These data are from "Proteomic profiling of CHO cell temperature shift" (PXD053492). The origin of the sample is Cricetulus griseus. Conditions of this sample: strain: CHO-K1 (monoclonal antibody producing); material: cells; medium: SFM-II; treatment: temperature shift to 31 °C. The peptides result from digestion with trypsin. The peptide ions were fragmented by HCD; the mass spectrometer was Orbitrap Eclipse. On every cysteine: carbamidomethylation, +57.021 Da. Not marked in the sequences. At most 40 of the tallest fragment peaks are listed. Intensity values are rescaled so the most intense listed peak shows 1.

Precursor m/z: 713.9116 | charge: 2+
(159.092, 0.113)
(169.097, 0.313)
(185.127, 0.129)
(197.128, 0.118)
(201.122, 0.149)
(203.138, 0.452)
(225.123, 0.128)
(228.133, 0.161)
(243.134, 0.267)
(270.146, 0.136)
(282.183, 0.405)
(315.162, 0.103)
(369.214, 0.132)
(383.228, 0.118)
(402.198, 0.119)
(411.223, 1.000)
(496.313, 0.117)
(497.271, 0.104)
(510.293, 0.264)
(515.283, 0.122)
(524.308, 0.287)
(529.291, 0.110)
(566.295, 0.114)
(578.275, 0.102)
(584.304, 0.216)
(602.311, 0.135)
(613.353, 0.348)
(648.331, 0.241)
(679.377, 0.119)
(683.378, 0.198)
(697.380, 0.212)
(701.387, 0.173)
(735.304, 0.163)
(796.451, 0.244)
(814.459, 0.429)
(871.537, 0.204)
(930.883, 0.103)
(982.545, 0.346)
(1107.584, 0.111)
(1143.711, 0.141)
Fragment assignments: 411.223 = PALE internal, 203.138 = y_2+, 814.459 = b_8+, 613.353 = y_6+, 982.545 = b_10+, 524.308 = PALEI internal, 796.451 = b_8-H2O+, 584.304 = b_6-H2O+, 697.380 = b_7-H2O+, 201.122 = b_2+, 270.146 = b_3-H2O+, 602.311 = b_6+, 369.214 = b_4-H2O+, 185.127 = y_2-H2O+, 515.283 = b_5+, 402.198 = SSVQ internal, 497.271 = b_5-H2O+, 315.162 = SVQ internal
Candidate peptides:
1. ISSVQSIVPALEIA [0.90]
Chemical formula: C64H111N15O21
Mass error: +0.5 ppm
Bond coverage: 6 of 13
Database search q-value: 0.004
Neutral mass: 1425.809 Da